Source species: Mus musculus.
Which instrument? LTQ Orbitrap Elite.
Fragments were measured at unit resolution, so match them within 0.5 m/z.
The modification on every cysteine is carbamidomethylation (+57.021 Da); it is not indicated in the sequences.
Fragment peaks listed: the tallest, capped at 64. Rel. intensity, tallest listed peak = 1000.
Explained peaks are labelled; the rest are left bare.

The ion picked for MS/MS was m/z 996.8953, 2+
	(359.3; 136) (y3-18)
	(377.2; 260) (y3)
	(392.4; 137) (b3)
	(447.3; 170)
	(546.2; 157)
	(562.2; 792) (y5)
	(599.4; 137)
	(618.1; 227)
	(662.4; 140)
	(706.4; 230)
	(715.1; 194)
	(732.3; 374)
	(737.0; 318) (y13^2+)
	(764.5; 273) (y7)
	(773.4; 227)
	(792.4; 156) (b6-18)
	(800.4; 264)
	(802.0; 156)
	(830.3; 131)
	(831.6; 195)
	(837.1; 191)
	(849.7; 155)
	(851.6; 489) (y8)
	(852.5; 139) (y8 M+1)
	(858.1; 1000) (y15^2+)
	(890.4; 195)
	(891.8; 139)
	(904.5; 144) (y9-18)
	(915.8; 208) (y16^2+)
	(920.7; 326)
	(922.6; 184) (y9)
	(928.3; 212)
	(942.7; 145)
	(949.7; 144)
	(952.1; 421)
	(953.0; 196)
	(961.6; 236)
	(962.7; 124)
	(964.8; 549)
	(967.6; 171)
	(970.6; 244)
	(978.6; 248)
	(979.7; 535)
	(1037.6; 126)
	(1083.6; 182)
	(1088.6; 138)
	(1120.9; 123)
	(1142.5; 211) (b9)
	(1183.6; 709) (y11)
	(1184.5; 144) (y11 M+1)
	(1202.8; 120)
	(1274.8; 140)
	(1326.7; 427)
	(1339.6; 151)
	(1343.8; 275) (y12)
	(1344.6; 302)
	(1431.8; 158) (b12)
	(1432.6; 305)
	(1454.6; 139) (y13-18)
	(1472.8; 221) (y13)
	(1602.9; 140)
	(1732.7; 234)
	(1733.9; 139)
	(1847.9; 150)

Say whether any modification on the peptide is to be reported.
None to report.

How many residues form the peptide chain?
17 residues in total.

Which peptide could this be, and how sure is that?
YDLEECTCASSDGKDDK (99%)

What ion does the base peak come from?
The peak at m/z 858.1 is the ion y15^2+, which here means the last 15 residues (LEECTCASSDGKDDK), charge 2+.